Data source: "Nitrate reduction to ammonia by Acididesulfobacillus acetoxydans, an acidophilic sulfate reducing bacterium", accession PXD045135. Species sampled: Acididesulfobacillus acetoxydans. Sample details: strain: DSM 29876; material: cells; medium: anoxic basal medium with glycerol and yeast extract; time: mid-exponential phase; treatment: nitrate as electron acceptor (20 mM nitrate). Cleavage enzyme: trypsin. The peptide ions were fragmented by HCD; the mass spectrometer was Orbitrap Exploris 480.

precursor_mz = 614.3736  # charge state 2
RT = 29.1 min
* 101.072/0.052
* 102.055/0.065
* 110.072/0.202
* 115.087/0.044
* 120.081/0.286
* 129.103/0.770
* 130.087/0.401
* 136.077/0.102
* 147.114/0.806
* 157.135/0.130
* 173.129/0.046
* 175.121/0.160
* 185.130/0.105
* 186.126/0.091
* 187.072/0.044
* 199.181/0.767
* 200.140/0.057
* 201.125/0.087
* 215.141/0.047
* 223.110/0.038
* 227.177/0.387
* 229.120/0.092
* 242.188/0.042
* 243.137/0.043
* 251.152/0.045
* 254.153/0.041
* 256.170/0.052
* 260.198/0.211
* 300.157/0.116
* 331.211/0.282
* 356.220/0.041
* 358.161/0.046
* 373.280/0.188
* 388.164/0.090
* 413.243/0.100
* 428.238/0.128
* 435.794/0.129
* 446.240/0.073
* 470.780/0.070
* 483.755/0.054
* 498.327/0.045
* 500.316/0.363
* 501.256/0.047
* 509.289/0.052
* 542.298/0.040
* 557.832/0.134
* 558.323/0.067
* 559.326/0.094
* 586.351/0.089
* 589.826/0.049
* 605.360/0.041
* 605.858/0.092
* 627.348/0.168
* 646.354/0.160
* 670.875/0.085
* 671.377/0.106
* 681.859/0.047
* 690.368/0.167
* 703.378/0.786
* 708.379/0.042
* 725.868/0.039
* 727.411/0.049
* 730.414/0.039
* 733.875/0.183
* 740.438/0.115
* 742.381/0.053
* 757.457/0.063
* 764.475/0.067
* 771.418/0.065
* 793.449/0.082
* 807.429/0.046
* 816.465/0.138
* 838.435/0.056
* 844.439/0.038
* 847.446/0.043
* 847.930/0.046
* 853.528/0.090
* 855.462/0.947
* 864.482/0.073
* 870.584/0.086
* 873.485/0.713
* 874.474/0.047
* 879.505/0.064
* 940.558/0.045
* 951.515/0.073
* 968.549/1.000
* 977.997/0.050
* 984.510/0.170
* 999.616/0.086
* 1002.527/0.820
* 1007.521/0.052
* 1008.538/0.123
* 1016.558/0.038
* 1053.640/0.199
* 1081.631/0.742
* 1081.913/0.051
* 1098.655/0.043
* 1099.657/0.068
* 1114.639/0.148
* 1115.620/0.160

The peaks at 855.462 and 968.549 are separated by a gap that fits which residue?
A difference of 113.087 is observed; it matches leucine or isoleucine (L/I), residue mass 113.084.

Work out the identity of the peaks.
m/z 102.055: imm. E
m/z 129.103: y1-H2O
m/z 130.087: y1-NH3
m/z 147.114: y1
m/z 201.125: a2
m/z 229.120: b2
m/z 242.188: y2-H2O
m/z 260.198: y2
m/z 358.161: b3
m/z 373.280: y3
m/z 428.238: b7²⁺
m/z 435.794: y7²⁺
m/z 500.316: y8²⁺
m/z 557.832: y9²⁺
m/z 605.360: precursor-H2O²⁺
m/z 605.858: precursor-NH3²⁺
m/z 627.348: b5
m/z 740.438: b6
m/z 838.435: b7-NH3
m/z 855.462: b7
m/z 870.584: y7
m/z 940.558: a8
m/z 951.515: b8-NH3
m/z 968.549: b8
m/z 999.616: y8
m/z 1053.640: a9
m/z 1081.631: b9
m/z 1114.639: y9

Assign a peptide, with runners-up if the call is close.
LDELRLDLLK
Confidence in the match: near certain, 99%
Close rivals: n/a
Likely interfering peptide: LLEGLGSLDGVR (2+), giving y1 175.121, b2 227.177, y3 331.211, b3 356.220, b4 413.243, y4 446.240, y5 559.326, y6 646.354, y7 703.378, y8 816.465, y9 873.485, y10 1002.527